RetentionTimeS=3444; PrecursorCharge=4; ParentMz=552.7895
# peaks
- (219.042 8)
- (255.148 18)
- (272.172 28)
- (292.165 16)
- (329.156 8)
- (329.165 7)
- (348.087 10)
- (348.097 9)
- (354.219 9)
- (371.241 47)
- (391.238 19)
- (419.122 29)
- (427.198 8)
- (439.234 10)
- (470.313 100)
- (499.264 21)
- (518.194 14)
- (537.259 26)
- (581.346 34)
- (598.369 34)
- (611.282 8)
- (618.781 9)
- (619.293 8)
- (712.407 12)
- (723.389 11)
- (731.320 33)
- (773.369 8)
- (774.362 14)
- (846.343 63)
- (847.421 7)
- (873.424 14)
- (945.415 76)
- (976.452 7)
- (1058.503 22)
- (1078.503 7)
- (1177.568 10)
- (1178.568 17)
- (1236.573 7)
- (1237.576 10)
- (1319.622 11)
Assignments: 272.172 y2 | 371.241 y3 | 470.313 y4 | 598.369 y5 | 712.407 y6 | 292.165 b2 | 391.238 b3 | 1236.573 b11 | 618.781 b11^2 | 255.148 y2-NH3 | 354.219 y3-NH3 | 581.346 y5-NH3 | 219.042 DC internal | 329.156 RGD internal | 348.087 DCE internal | 419.122 DCEA internal | 1237.576 b11 iso1
Candidate sequences: {"YKVDCEAVRGDIFNQVVPR": "90%"}
Theoretical neutral mass: 2207.1157 Da
Matched intensity: 49%
Cleavages seen: 8 of 18
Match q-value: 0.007
Protein match: NAD-dependent protein deacetylase sirtuin-1 (SIRT1, Q96EB6)
Position in protein: 376-394
Order not fixed by the main ion series: Y1-K2, D4-D11, I12-F13, P18-R19

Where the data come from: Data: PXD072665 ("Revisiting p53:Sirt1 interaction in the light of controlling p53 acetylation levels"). Material from Homo sapiens was analysed. Experimental condition: material: recombinant Sirt1; treatment: DSBU cross-linking; extract: AspN and trypsin digest. Protein digestion was performed with trypsin.